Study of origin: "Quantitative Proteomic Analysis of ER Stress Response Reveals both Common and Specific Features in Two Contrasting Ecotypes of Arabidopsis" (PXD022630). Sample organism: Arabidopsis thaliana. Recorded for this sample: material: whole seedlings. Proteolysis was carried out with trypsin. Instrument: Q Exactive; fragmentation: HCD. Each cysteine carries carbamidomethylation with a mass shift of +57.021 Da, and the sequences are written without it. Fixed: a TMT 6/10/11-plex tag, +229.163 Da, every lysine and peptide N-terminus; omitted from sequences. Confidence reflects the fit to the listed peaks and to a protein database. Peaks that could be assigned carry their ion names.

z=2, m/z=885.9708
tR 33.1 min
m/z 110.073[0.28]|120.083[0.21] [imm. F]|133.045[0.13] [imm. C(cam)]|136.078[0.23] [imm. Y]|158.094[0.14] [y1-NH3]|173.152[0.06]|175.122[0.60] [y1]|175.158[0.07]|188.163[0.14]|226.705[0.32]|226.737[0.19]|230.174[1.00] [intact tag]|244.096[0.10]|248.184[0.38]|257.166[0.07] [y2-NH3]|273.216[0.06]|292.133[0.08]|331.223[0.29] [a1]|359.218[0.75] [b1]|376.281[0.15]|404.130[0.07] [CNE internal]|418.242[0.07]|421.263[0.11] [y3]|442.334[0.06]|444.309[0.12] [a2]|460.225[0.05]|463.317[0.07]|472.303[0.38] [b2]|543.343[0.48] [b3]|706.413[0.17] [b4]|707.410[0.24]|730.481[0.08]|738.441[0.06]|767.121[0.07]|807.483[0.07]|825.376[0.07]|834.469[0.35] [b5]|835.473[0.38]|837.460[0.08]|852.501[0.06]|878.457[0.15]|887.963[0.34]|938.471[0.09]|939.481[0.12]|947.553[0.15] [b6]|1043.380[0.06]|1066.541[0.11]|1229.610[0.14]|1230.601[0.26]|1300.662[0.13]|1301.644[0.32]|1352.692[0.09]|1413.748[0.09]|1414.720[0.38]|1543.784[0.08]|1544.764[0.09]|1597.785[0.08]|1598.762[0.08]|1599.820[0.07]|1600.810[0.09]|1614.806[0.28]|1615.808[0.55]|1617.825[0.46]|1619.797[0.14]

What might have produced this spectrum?
  ELAYQICNEFVR, secure

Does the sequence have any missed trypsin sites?
There are none.

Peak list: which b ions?
b1, b2, b3, b4, b5 and b6.

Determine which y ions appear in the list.
y1 and y3.